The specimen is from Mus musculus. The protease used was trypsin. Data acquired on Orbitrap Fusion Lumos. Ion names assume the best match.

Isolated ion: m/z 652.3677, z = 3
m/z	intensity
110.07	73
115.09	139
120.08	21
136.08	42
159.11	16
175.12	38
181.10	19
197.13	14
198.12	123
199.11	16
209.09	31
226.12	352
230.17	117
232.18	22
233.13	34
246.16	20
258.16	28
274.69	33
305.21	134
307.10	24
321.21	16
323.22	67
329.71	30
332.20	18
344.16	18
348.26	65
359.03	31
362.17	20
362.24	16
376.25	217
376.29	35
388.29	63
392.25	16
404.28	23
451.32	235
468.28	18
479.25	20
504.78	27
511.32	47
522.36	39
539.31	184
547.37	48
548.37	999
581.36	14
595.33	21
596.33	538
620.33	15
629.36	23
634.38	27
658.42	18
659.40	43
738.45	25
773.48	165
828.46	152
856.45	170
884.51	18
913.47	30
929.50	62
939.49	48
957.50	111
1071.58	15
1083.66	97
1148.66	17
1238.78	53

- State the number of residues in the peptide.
  12 residues.

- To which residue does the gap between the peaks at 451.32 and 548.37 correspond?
  The peaks are 97.05 apart, matching proline (P) with residue mass 97.05.

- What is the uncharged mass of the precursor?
  It is 1954.081 Da, since (m/z − 1.00728) × 3 gives that value.

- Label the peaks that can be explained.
  451.32 y1+ | 548.37 y2+ | 274.69 y2++ | 773.48 y4+ | 376.25 b1+ | 539.31 b2+ | 596.33 b3+ | 856.45 b5+ | 957.50 b6+ | 658.42 y3-H2O+ | 659.40 y3-NH3+ | 884.51 y5-NH3+ | 939.49 b6-H2O+ | 348.26 a1+ | 511.32 a2+ | 828.46 a5+ | 929.50 a6+ | 181.10 internal TP-H2O | 198.12 internal PQ-CO | 199.11 internal TP | 226.12 internal PQ | 344.16 internal PYT-H2O | 362.17 internal PYT | 136.08 Imm-Y | 305.21 intact tag

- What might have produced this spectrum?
  [TMTpro]-AYGPYTPQPQPK[TMTpro] (confident)

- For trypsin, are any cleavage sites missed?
  Missed cleavages: none.

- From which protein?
  Forkhead box protein C1 (Foxc1, Q61572), residues 63 to 74.